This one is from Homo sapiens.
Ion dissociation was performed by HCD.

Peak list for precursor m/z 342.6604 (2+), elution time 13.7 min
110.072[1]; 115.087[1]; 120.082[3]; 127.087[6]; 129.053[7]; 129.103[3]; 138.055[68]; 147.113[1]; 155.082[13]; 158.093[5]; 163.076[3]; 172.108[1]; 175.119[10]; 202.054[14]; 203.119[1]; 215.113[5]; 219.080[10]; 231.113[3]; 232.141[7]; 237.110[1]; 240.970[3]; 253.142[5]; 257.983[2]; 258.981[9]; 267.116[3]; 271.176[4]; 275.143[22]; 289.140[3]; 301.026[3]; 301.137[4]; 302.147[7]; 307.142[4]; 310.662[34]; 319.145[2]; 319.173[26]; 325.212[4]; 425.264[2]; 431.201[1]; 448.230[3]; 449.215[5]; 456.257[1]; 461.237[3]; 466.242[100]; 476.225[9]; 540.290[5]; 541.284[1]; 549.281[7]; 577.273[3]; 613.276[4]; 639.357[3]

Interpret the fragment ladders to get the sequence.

Neutral precursor mass: 683.306 Da, from m/z 342.6604 at charge 2+.

Reading the y ions from the C-terminus, with water plus a proton (19.018) as the start:
y1 175.119: +156.101 = R
y2 232.141: +57.022 = G
y3 319.173: +87.032 = S
y4 466.242: +147.069 = F
y5 613.276: +147.034 = M(+15.99)
Last y ion to MH+: 71.04 = A

AM[Oxidation]FSGR is the matched peptide, and its calculated mass is 683.306 Da.

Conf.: confident
What each peak is: 120.082 -> immonium F; 155.082 -> b2-CH4SO; 158.093 -> y1-NH3; 175.119 -> y1; 215.113 -> y2-NH3; 219.080 -> b2; 232.141 -> y2; 275.143 -> y5-CH4SO²⁺; 302.147 -> y3-NH3; 307.142 -> y5²⁺; 310.662 -> p-CH4SO²⁺; 319.173 -> y3; 448.230 -> y4-H2O; 449.215 -> y4-NH3; 466.242 -> y4; 549.281 -> y5-CH4SO; 613.276 -> y5